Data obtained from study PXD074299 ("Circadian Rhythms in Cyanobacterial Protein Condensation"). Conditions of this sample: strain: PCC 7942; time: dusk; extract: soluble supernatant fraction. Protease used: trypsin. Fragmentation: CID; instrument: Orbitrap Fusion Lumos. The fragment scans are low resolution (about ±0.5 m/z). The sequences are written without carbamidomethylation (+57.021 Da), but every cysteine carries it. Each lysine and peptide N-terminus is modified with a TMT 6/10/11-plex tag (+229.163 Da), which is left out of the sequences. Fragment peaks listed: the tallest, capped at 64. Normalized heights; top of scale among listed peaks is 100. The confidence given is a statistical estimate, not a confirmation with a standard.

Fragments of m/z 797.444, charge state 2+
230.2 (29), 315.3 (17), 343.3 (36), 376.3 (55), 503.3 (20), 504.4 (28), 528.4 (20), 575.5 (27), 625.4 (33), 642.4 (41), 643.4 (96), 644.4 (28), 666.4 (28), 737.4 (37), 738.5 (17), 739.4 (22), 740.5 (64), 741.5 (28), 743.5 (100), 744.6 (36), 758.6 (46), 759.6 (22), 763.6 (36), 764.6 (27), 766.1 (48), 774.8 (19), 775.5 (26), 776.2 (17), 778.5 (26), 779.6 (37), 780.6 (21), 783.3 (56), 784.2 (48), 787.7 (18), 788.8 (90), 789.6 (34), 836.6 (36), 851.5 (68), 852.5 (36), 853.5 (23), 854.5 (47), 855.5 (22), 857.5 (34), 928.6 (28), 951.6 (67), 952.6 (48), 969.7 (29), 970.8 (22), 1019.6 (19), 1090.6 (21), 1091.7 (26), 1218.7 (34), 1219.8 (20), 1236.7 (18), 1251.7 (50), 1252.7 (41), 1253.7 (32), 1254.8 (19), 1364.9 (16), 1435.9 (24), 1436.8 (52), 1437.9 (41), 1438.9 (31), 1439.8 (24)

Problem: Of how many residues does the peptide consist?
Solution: 10 residues.

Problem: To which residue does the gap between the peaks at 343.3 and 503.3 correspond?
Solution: The gap is 160.0, which matches cysteine (C) with carbamidomethylation, residue mass 160.0.

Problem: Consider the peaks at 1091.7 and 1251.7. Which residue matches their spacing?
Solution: Difference 160.0, in line with cysteine (C) with carbamidomethylation (residue mass 160.0).

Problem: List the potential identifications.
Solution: ICYANPAAQK 99%

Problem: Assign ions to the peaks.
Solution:
a(1) 315.3
b(1) 343.3
y(1) 376.3
b(2) 503.3
y(2) 504.4
y(3) 575.5
b(3) 666.4
b(4) 737.4
b(4) 13C 738.5
y(5) 743.5
y(5) 13C 744.6
precursor-H2O++ 788.8
b(5) 851.5
b(5) 13C 852.5
y(6) 857.5
y(7) 928.6
b(7) 1019.6
b(8) 1090.6
y(8) 1091.7
b(9) 1218.7
b(9) 13C 1219.8
y(9) 1251.7
y(9) 13C 1252.7

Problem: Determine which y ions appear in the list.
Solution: y1, y2, y3, y5, y6, y7, y8 and y9.

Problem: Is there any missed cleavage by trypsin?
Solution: None were missed.

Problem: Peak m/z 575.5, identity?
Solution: The peak at m/z 575.5 comes from y(3), that is, the last 3 residues (AQK), charge 1+.

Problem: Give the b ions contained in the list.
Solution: b1, b2, b3, b4, b5, b7, b8 and b9.